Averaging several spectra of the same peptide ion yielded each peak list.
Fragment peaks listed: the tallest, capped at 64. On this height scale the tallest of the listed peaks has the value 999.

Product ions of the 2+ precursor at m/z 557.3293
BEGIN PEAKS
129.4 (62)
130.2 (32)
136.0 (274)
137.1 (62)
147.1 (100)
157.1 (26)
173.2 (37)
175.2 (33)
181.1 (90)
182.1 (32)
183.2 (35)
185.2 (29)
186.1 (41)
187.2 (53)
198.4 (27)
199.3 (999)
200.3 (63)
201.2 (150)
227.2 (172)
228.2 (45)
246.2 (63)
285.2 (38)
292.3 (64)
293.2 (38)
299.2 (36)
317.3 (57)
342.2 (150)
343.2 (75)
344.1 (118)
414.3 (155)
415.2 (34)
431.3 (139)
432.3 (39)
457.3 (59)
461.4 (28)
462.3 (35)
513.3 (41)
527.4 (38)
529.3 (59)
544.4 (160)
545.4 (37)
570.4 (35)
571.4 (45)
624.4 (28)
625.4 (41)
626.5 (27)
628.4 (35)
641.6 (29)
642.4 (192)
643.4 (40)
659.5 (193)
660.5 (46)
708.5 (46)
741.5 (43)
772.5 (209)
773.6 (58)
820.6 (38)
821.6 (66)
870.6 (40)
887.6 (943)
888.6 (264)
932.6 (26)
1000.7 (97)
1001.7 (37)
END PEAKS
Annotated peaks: 147.1 y1+; 199.3 a2+; 227.2 b2+; 246.2 y2+; 299.2 y3-H2O+; 317.3 y3+; 342.2 b3+; 414.3 y4-NH3+; 415.2 y4-NH3+ iso1; 431.3 y4+; 432.3 y4+ iso1; 527.4 y5-NH3+; 544.4 y5+; 545.4 y5+ iso1; 570.4 b5+; 642.4 y6-NH3+; 643.4 y6-NH3+ iso1; 659.5 y6+; 660.5 y6+ iso1; 772.5 y7+; 773.6 y7+ iso1; 870.6 y8-NH3+; 887.6 y8+; 888.6 y8+ iso1; 1000.7 y9+; 1001.7 y9+ iso1
Plausible peptides: {"LIDIDINAVK": "99%"}
PTMs: none
Chemical formula: C50H88N12O16
Theoretical neutral mass: 1112.6441 Da

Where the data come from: Organism: Zea mays. Fragmentation | HCD. Fragment tolerance: 0.5 m/z.